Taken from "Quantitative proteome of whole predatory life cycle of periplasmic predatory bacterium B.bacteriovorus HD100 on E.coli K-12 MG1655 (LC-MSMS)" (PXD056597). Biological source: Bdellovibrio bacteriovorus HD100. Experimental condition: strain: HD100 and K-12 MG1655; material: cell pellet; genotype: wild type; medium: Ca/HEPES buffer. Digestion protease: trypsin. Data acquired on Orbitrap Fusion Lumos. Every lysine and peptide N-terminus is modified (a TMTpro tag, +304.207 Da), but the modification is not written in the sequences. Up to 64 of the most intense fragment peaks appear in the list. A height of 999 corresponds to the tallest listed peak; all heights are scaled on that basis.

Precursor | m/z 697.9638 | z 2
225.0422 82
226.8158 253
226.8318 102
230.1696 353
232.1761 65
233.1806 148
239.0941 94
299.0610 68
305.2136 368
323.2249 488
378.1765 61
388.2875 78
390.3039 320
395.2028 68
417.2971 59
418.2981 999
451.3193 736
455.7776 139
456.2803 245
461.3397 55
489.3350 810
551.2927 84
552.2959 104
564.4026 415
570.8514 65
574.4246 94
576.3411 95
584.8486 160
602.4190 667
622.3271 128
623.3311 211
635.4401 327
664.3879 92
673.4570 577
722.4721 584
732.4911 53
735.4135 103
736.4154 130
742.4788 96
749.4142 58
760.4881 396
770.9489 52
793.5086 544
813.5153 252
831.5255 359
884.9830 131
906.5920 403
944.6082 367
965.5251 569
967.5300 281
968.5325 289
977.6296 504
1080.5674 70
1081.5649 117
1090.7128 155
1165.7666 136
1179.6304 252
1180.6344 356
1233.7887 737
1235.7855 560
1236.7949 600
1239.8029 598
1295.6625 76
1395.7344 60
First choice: LALASALK (secure, 99%)
Modified residues: only the fixed ones | Chemical formula: C52[13C]14H117N11[15N]4O16 | Monoisotopic mass: 1393.9154 Da | Precursor mass error: -1.7 ppm | Explained intensity: 51% | Bond coverage: 7 of 7 | Protein match: Uncharacterized protein (Bd2680, Q6MJT8) | Position in protein: 282-289 | Species: Bdellovibrio bacteriovorus | Observed mass: 1393.913 Da | Order not shown by the fragments: none
Peak assignments:
305.21	tag ion
390.30	a1
418.30	b1
451.32	y1
461.34	a2
489.34	b2
564.40	y2
574.42	a3
602.42	b3
635.44	y3
673.46	b4
722.47	y4
732.49	a5
742.48	b5-H2O
760.49	b5
793.51	y5
813.52	b6-H2O
831.53	b6
906.59	y6
944.61	b7
977.63	y7